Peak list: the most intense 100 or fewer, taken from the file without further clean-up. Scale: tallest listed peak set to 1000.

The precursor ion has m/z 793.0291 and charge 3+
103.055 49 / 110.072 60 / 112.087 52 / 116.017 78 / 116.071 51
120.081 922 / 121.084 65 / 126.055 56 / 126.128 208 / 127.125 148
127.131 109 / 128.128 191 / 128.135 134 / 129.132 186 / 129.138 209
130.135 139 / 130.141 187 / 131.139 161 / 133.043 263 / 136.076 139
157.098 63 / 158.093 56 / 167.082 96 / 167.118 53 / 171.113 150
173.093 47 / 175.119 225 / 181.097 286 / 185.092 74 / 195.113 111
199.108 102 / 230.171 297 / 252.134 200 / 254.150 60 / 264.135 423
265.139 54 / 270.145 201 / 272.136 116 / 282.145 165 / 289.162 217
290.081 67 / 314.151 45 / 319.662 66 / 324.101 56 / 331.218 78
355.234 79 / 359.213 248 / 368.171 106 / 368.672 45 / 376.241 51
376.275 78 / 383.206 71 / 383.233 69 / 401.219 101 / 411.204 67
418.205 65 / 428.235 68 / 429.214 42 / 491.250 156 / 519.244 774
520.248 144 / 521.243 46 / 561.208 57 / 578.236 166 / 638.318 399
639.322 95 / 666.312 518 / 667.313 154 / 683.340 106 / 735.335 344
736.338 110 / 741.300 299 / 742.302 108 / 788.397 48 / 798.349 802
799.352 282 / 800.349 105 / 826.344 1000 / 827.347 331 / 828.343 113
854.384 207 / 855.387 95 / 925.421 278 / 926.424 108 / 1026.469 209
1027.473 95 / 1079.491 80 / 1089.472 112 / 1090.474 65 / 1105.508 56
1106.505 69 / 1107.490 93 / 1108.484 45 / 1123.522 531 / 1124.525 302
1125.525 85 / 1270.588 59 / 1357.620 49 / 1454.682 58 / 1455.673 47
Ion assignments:
826.344: b4
120.081: imm F
798.349: a4
519.244: b2
1123.522: y9
666.312: b3
264.135: internal-PPS-18
638.318: a3
827.347: b4 isotope
1124.525: y9 isotope
741.300: y5
230.171: intact tag
181.097: internal-PT-18
799.352: a4 isotope
925.421: y7
133.043: imm C(cam)
359.213: b1
175.119: y1
289.162: y2
129.138: reporter ion
1026.469: y8
126.128: reporter ion
854.384: y6
270.145: internal-PTA
252.134: internal-PTA-18
128.128: reporter ion
130.141: reporter ion
129.132: reporter ion
578.236: y4
282.145: internal-PPS
131.139: reporter ion
491.250: a2
667.313: b3 isotope
171.113: internal-PT-28
127.125: reporter ion
520.248: b2 isotope
136.076: imm Y
130.135: reporter ion
128.135: reporter ion
272.136: y2-17
828.343: b4 2nd isotope
1089.472: b7-18
195.113: internal-PP
127.131: reporter ion
926.424: y7 isotope
742.302: y5 isotope
800.349: a4 2nd isotope
199.108: internal-PT
167.082: internal-PS-18
639.322: a3 isotope
855.387: y6 isotope
1027.473: y8 isotope
1107.490: b7
1125.525: y9 2nd isotope
1079.491: a7
331.218: a1
185.092: internal-PS
383.233: internal-PTAL
1106.505: y9-17
290.081: internal-C[+57.0215]E
121.084: imm F isotope
1090.474: b7-18 isotope
418.205: y3
157.098: internal-PS-28
1270.588: y10
1454.682: y12
561.208: y4-17
1105.508: y9-18
158.093: y1-17
324.101: internal-YC[+57.0215]
265.139: internal-PPS-18 isotope
167.118: internal-PP-28
112.087: imm R-17
1357.620: y11
1455.673: y12 isotope
173.093: internal-TA
1108.484: b7 isotope
429.214: internal-PPSF
Sequences that fit:
1. [+229.1629]-EC[+57.0215]FC[+57.0215]PPSFPTALYC[+57.0215]ENR (99%)
Precursor mass error: +4.8 ppm
Intensity explained: 89%
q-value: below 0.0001
Precursor neutral mass: 2376.065 Da

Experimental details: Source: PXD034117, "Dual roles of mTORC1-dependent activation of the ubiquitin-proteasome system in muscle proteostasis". Sample from Mus musculus. Experimental condition: material: skeletal muscle. Digestion was done with trypsin. Spectra from Q Exactive HF.